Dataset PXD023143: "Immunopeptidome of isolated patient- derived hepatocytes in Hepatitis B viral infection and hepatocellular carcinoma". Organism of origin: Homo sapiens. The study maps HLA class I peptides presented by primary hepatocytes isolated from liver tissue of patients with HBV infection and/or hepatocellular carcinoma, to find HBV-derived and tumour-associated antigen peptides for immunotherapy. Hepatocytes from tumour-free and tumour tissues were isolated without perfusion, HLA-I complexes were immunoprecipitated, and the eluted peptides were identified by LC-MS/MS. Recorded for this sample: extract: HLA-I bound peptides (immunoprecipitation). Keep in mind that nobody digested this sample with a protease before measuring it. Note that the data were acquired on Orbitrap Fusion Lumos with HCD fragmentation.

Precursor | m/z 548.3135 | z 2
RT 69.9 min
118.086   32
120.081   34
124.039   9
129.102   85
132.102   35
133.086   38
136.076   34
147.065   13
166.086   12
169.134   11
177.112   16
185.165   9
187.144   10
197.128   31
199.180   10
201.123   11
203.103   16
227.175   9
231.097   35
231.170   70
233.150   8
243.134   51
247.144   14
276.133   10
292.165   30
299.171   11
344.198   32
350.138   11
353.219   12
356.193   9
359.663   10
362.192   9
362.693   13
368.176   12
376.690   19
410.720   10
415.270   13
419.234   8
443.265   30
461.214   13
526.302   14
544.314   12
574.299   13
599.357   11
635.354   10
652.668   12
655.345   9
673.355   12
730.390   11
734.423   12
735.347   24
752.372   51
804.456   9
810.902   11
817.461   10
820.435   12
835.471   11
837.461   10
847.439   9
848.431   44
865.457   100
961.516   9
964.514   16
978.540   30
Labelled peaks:
118.09  y1
231.17  y2
804.46  y7
292.17  b2
752.37  b6
376.69  b6^2+
865.46  b7
978.54  b8
735.35  b6-NH3
368.18  b6-NH3^2+
847.44  b7-H2O
848.43  b7-NH3
961.52  b8-NH3
837.46  a7
299.17  internal NAL
461.21  internal FQNA
120.08  F immonium
136.08  Y immonium
Top hit: YKFQNALLV (98%)
PTMs: none
Elemental formula: C53H82N12O13
Calculated monoisotopic mass: 1094.6124 Da
Share of listed intensity explained: 41%
Backbone bonds with an ion: 4 of 8
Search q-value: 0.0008
From protein: Albumin (ALB, P02768)
Protein positions: 425-433
Species: Homo sapiens